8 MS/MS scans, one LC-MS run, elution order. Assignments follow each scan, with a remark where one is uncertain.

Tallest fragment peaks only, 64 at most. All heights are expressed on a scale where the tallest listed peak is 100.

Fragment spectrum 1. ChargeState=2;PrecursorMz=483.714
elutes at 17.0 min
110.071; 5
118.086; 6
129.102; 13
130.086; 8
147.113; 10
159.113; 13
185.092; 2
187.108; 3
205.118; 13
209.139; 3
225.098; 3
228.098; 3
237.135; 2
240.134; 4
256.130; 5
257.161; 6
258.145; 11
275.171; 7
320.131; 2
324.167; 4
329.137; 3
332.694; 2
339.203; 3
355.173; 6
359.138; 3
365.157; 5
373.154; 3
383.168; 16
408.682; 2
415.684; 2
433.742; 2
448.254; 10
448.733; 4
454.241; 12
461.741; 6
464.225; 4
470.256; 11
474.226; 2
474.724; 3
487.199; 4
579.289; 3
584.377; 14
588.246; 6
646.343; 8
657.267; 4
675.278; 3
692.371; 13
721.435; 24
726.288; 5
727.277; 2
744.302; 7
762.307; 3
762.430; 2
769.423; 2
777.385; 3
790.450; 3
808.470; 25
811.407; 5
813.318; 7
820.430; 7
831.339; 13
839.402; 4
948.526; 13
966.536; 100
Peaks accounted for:
b8-H2O 831.339
y2 205.118
b7-H2O 744.302
y1 118.086
b5 588.246
b6-H2O 657.267
b4 487.199
y2-H2O 187.108
b7 762.307
b3 359.138
b6 675.278
Peptide call: NPM(+15.99)QTSSSV
Posterior probability: 90%
Calculated monoisotopic mass: 965.4124 Da
Share of listed intensity explained: 13%
Bonds covered: 6 of 8
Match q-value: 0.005
Residues whose order the peaks leave open: N1-M3
Another precursor seems to contribute: ASSHVPIQK [z=2] - y1 147.113, y2 275.171, b4 383.168, b6 579.289, y5 584.377, b7 692.371, y6 721.435, y7 808.470, b8 820.430

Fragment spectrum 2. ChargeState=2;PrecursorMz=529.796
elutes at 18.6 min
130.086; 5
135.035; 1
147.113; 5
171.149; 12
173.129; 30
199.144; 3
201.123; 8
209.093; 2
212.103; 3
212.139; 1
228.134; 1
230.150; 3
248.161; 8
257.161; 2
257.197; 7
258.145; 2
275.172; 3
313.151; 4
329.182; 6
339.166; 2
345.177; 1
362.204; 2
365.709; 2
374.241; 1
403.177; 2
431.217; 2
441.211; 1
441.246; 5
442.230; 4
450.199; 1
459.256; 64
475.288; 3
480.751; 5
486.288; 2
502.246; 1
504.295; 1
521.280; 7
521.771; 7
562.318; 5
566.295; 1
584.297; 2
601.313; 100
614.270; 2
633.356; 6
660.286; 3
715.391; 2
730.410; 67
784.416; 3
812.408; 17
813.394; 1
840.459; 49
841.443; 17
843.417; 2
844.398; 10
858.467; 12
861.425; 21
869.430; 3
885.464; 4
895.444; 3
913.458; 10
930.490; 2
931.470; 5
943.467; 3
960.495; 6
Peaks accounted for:
y7 730.410
y8-H2O 840.459
a2 173.129
y8-NH3 841.443
y8 858.467
b2 201.123
prec-NH3²⁺ 521.280
b3 329.182
y6 633.356
y5 562.318
y1 147.113
y1-NH3 130.086
b9-NH3 895.444
y4 475.288
b8 784.416
y2 275.172
y7²⁺ 365.709
y2-H2O 257.161
y2-NH3 258.145
y3 374.241
int VQ 228.134
b6-H2O 566.295
Peptide call: TVQPASTVQK
Posterior probability: 99%
Calculated monoisotopic mass: 1057.5768 Da
Share of listed intensity explained: 42%
Bonds covered: 8 of 9
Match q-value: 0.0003
Residues whose order the peaks leave open: T1-V2
Another precursor seems to contribute: VVMRDPNTK [z=2] - b2 199.144, y2 248.161, y3 362.204, y4 459.256, b4 486.288, b5 601.313, b7 812.408, y7 861.425, b8 913.458, y8 960.495

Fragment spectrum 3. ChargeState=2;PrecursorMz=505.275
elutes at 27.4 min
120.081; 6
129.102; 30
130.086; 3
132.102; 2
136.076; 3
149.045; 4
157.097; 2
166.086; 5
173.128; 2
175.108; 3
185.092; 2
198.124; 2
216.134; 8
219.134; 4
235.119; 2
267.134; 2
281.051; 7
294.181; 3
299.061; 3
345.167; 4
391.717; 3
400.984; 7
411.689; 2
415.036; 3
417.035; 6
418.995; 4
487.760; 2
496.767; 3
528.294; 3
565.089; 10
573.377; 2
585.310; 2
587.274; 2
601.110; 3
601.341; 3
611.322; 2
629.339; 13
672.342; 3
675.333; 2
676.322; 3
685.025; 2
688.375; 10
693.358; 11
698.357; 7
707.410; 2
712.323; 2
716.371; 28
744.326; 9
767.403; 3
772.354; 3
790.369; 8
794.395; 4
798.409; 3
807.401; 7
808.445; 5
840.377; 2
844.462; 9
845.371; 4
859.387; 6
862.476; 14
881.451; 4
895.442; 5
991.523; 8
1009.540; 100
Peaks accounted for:
prec 1009.540
b7 716.371
b6 629.339
a7 688.375
b8 844.462
b7-H2O 698.357
F immonium 120.081
y1 166.086
b5 528.294
y2 294.181
prec-NH3²⁺ 496.767
a6 601.341
b6-H2O 611.322
Peptide call: RNISGTSKF
Posterior probability: 99%
Calculated monoisotopic mass: 1008.5352 Da
Share of listed intensity explained: 45%
Bonds covered: 4 of 8
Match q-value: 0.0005
Residues whose order the peaks leave open: R1-G5

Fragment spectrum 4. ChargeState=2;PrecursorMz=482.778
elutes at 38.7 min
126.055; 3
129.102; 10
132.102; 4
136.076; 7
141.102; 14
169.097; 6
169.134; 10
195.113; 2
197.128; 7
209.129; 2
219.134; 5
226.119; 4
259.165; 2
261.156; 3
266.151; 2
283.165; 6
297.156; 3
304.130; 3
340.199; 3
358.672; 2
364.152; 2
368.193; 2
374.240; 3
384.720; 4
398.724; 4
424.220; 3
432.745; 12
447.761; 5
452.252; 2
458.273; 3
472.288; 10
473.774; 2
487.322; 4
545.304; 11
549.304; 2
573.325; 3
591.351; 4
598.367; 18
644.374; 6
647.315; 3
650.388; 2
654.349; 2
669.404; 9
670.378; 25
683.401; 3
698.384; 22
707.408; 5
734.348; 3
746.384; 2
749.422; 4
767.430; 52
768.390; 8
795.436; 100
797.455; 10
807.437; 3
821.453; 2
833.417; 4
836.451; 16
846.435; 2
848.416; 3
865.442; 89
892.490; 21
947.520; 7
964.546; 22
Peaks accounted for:
prec 964.546
y8 836.451
y1-H2O 129.102
y7 749.422
y5 591.351
b7-NH3 654.349
prec-H2O²⁺ 473.774
Peptide call: KSGTPLSFK
Posterior probability: 75%
Alternative assignments: KDAYVQKL, 5%
More than one peptide fits the precursor and some of the fragments.
Another precursor seems to contribute: APPPEPRSL [z=2] - y1 132.102, b2 169.097, y2 219.134, b3 266.151, y4 472.288, y6 698.384, y7 795.436, y8 892.490

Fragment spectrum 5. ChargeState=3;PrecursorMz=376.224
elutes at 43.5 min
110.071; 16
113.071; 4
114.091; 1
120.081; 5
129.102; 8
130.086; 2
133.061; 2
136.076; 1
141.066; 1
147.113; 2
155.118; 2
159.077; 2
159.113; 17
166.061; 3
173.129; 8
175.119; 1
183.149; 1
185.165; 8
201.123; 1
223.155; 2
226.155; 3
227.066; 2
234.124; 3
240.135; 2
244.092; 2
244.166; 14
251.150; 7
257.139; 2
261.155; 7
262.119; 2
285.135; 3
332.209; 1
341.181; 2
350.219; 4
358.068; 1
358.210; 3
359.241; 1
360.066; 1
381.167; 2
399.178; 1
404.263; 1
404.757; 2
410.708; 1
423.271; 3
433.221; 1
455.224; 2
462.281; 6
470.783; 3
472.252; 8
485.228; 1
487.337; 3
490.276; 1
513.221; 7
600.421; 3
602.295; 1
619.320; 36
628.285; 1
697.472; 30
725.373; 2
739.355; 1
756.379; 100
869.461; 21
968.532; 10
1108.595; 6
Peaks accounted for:
y6 697.472
a2 159.113
y4 487.337
y8²⁺ 470.783
y5 600.421
y7-NH3²⁺ 404.757
y3 359.241
y1 175.119
Peptide call: SVDQPLKIAR
Posterior probability: 90%
Calculated monoisotopic mass: 1125.6506 Da
Share of listed intensity explained: 15%
Bonds covered: 6 of 9
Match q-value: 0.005
Residues whose order the peaks leave open: S1-V2, D3-Q4, I8-A9

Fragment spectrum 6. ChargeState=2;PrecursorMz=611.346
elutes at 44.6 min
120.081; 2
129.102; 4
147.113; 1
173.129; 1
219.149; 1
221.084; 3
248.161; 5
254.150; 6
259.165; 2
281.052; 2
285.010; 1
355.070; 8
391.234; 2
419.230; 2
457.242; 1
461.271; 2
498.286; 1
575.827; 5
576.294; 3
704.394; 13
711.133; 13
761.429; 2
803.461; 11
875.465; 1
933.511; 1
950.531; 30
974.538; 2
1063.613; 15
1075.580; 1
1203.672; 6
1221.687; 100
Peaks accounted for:
prec 1221.687
y8 950.531
y9 1063.613
y6 704.394
y7 803.461
b3-H2O 254.150
y2 248.161
y10²⁺ 575.827
y1-H2O 129.102
y5 576.294
b9 974.538
b4 419.230
a4 391.234
y4 461.271
b7 761.429
F immonium 120.081
y1 147.113
b8 875.465
b10 1075.580
int VKDN 457.242
y8-NH3 933.511
Peptide call: ASIFVKDNVTK
Posterior probability: 99%
Calculated monoisotopic mass: 1220.6765 Da
Share of listed intensity explained: 85%
Bonds covered: 10 of 10
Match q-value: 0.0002
Residues whose order the peaks leave open: none

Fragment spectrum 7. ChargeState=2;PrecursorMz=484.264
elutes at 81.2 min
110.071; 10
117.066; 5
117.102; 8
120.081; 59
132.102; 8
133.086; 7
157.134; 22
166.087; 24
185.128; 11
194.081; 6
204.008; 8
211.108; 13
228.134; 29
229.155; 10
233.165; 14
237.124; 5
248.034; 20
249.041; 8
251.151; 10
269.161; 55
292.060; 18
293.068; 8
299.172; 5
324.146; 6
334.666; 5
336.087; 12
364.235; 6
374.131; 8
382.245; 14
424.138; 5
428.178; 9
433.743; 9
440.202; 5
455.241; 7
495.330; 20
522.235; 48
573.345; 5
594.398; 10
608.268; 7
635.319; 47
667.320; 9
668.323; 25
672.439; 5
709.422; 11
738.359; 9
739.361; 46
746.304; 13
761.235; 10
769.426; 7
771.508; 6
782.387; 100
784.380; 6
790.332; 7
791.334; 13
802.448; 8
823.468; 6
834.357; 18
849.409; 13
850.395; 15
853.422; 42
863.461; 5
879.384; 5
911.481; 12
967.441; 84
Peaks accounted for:
y2 269.161
y4 495.330
y3 382.245
y6 709.422
y2-H2O 251.151
H immonium 110.071
y5 594.398
y1 132.102
b4 374.131
y7 823.468
y3-H2O 364.235
y8-NH3 863.461
a2 117.066
Peptide call: SGNDVILHL
Posterior probability: 90%
Calculated monoisotopic mass: 966.5134 Da
Share of listed intensity explained: 16%
Bonds covered: 7 of 8
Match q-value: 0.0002
Residues whose order the peaks leave open: S1-G2

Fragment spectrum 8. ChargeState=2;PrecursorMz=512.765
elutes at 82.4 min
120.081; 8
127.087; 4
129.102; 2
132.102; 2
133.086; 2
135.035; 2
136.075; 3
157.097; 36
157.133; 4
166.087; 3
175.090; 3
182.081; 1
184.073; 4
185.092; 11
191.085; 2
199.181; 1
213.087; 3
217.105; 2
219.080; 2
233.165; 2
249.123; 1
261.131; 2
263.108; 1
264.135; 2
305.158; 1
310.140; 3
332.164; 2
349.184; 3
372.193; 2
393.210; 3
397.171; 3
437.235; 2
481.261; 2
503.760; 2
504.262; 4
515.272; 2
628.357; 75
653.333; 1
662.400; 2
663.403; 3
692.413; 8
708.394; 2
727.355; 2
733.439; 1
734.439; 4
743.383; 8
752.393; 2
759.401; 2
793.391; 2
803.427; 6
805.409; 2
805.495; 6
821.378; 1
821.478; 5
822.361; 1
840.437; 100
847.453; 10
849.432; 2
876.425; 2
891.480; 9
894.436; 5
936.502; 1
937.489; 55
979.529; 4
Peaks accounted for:
y7 840.437
y5 628.357
y8 937.489
a2 157.097
b2 185.092
y6 743.383
b4 397.171
int PD 213.087
int PPD 310.140
y1 132.102
b3-H2O 264.135
y6²⁺ 372.193
prec-H2O²⁺ 503.760
Peptide call: SPPDPWGRL
Posterior probability: 99%
Calculated monoisotopic mass: 1023.5138 Da
Share of listed intensity explained: 67%
Bonds covered: 5 of 8
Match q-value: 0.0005
Residues whose order the peaks leave open: P5-R8

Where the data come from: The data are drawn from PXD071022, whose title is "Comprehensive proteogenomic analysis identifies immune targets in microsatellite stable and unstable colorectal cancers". Sample origin: Homo sapiens. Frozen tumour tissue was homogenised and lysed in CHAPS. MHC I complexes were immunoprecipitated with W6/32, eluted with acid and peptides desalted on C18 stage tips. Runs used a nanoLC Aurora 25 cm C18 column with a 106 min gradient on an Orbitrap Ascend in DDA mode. Conditions of this sample: material: primary tumor tissue (colon); clinical group: gastrointestinal stromal tumor; extract: HLA class I peptides (W6/32 immunoprecipitation). There was no protease digestion in this experiment. Measurements were performed with Orbitrap Ascend as the instrument.